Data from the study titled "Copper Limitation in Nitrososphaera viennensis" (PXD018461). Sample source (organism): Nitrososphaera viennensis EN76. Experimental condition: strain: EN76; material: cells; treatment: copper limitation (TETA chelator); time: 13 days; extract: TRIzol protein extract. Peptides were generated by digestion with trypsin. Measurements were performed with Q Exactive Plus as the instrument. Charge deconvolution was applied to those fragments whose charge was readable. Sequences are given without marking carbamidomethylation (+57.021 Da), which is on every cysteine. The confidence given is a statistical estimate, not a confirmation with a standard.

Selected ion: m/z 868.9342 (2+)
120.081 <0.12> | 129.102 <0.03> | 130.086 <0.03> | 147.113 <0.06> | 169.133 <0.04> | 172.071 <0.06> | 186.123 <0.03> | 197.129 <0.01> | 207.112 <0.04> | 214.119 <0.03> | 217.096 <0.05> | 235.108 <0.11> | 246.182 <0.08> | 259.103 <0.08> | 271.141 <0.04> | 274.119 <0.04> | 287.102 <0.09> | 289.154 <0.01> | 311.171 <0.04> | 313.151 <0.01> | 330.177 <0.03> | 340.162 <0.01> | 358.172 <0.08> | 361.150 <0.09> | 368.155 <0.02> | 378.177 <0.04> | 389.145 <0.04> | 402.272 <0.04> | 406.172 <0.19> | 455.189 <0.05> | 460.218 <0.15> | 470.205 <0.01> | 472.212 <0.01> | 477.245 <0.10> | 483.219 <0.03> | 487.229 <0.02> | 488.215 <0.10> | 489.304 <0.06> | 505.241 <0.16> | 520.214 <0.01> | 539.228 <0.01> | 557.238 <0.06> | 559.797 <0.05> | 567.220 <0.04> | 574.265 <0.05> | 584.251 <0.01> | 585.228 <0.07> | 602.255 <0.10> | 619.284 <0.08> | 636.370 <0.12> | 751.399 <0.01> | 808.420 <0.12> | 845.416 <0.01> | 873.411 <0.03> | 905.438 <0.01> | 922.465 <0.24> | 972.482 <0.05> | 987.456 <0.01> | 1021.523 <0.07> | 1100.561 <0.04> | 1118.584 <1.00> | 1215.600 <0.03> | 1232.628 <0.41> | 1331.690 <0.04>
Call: FSGNVNPVNGDFSGVVK
Probability correct: 0.99
Elemental formula: C77H117N21O25; Intensity explained: 82%; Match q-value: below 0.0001; Protein match: Putative TldD/pmbA family protein (NVIE_011710, A0A060HFP3); Residues: 369-385; Taxon: Nitrososphaera viennensis
Marked peaks:
120.081 <0.12> immonium F | 129.102 <0.03> y1-H2O | 130.086 <0.03> y1-NH3 | 147.113 <0.06> y1 | 169.133 <0.04> int(PV-CO) | 172.071 <0.06> int(GN) | 186.123 <0.03> int(NV-CO) | 197.129 <0.01> int(PV) | 207.112 <0.04> a2 | 214.119 <0.03> int(NV) | 217.096 <0.05> b2-H2O | 235.108 <0.11> b2 | 246.182 <0.08> y2 | 259.103 <0.08> int(SGN) | 271.141 <0.04> int(GNV) | 274.119 <0.04> b3-H2O | 287.102 <0.09> ? | 289.154 <0.01> ? | 311.171 <0.04> int(VNP) | 313.151 <0.01> ? | 330.177 <0.03> ? | 340.162 <0.01> ? | 358.172 <0.08> int(SGNV) | 361.150 <0.09> ? | 368.155 <0.02> ? | 378.177 <0.04> a4 | 389.145 <0.04> b4-NH3 | 402.272 <0.04> y4 | 406.172 <0.19> b4 | 455.189 <0.05> ? | 460.218 <0.15> ? | 470.205 <0.01> ? | 472.212 <0.01> ? | 477.245 <0.10> a5 | 483.219 <0.03> int(PVNGD) | 487.229 <0.02> b5-H2O | 488.215 <0.10> b5-NH3 | 489.304 <0.06> y5 | 505.241 <0.16> b5 | 520.214 <0.01> ? | 539.228 <0.01> ? | 557.238 <0.06> ? | 559.797 <0.05> y11++ | 567.220 <0.04> ? | 574.265 <0.05> ? | 584.251 <0.01> ? | 585.228 <0.07> ? | 602.255 <0.10> b6-NH3 | 619.284 <0.08> b6 | 636.370 <0.12> y6 | 751.399 <0.01> y7 | 808.420 <0.12> y8 | 845.416 <0.01> ? | 873.411 <0.03> ? | 905.438 <0.01> y9-NH3 | 922.465 <0.24> y9 | 972.482 <0.05> ? | 987.456 <0.01> ? | 1021.523 <0.07> y10 | 1100.561 <0.04> ? | 1118.584 <1.00> y11 | 1215.600 <0.03> y12-NH3 | 1232.628 <0.41> y12 | 1331.690 <0.04> y13